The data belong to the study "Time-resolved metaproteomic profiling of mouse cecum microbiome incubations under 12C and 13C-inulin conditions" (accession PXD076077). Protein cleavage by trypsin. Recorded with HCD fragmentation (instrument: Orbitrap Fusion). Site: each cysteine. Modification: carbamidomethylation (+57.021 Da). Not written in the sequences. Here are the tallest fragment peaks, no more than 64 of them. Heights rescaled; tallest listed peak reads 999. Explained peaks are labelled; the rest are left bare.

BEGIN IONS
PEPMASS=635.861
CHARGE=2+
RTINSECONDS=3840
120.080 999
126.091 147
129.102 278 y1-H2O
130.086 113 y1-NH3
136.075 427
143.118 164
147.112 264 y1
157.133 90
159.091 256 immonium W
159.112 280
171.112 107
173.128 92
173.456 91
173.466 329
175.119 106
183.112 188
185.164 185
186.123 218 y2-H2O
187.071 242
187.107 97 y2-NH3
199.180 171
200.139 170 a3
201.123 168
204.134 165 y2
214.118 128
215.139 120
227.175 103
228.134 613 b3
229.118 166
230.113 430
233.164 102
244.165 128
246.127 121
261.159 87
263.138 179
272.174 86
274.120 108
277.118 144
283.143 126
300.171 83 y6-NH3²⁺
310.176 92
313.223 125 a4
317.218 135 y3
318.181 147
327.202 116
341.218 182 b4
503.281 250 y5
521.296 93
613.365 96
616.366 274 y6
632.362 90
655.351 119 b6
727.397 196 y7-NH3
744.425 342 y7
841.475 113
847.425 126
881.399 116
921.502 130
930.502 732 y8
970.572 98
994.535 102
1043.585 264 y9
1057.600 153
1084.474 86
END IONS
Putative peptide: AGVLWQIGELGK (prob. 99%)
Modified residues: none
Calculated monoisotopic mass: 1269.7081 Da
Share of listed intensity explained: 40%
Backbone bonds with an ion: 8 of 11
Precursor neutral mass: 1269.707 Da
Residues the ladder does not order: A1-V3, G8-E9